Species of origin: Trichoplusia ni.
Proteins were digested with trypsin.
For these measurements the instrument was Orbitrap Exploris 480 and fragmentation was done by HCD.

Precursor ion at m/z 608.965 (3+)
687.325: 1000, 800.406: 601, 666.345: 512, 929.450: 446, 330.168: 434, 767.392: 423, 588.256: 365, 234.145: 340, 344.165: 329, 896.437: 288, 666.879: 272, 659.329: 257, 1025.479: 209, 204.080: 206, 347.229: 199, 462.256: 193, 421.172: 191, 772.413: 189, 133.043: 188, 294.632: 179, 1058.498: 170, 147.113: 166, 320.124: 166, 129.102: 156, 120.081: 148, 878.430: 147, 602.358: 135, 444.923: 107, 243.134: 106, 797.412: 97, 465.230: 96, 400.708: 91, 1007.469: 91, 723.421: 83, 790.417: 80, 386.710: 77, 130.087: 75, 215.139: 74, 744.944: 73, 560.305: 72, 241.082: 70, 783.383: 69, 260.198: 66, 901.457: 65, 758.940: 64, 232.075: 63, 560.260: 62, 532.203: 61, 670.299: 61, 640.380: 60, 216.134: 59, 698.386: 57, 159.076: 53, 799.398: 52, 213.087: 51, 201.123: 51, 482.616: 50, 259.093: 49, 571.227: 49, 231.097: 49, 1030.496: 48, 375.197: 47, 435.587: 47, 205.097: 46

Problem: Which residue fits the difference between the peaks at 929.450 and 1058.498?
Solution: Between the peaks lies a gap of 129.048, matching glutamate (E), for which the residue mass is 129.043.

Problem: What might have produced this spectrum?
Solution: {"C(cam)AAREVLEETGFDISK": 0.99}

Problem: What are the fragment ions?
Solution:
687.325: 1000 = b6+, 800.406: 601 = b7+, 666.345: 512 = y6+, 929.450: 446 = b8+, 330.168: 434 = unassigned, 767.392: 423 = y7+, 588.256: 365 = b5+, 234.145: 340 = y2+, 344.165: 329 = b6++, 896.437: 288 = y8+, 666.879: 272 = unassigned, 659.329: 257 = a6+, 1025.479: 209 = y9+, 204.080: 206 = a2+, 347.229: 199 = y3+, 462.256: 193 = y4+, 421.172: 191 = TGFD internal, 772.413: 189 = a7+, 133.043: 188 = a1+, 294.632: 179 = b5++, 1058.498: 170 = b9+, 147.113: 166 = y1+, 320.124: 166 = GFD internal, 129.102: 156 = y1-H2O+, 120.081: 148 = imm(F), 878.430: 147 = y8-H2O+, 602.358: 135 = unassigned, 444.923: 107 = unassigned, 243.134: 106 = LE internal, 797.412: 97 = y14++, 465.230: 96 = b8++, 400.708: 91 = b7++, 1007.469: 91 = y9-H2O+, 723.421: 83 = unassigned, 790.417: 80 = unassigned, 386.710: 77 = unassigned, 130.087: 75 = y1-NH3+, 215.139: 74 = LE-CO internal, 744.944: 73 = unassigned, 560.305: 72 = unassigned, 241.082: 70 = EE-H2O internal, 783.383: 69 = b7-NH3+, 260.198: 66 = unassigned, 901.457: 65 = a8+, 758.940: 64 = unassigned, 232.075: 63 = b2+, 560.260: 62 = a5+, 532.203: 61 = unassigned, 670.299: 61 = b6-NH3+, 640.380: 60 = unassigned, 216.134: 59 = y2-H2O+, 698.386: 57 = unassigned, 159.076: 53 = TG internal, 799.398: 52 = unassigned, 213.087: 51 = ET-H2O internal, 201.123: 51 = IS internal, 482.616: 50 = unassigned, 259.093: 49 = EE internal, 571.227: 49 = b5-NH3+, 231.097: 49 = ET internal, 1030.496: 48 = a9+, 375.197: 47 = y7-H2O++, 435.587: 47 = unassigned, 205.097: 46 = GF internal

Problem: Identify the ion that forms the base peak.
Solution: What appears at m/z 687.325 is b6+, namely the first 6 residues (CAAREV), charge 1+.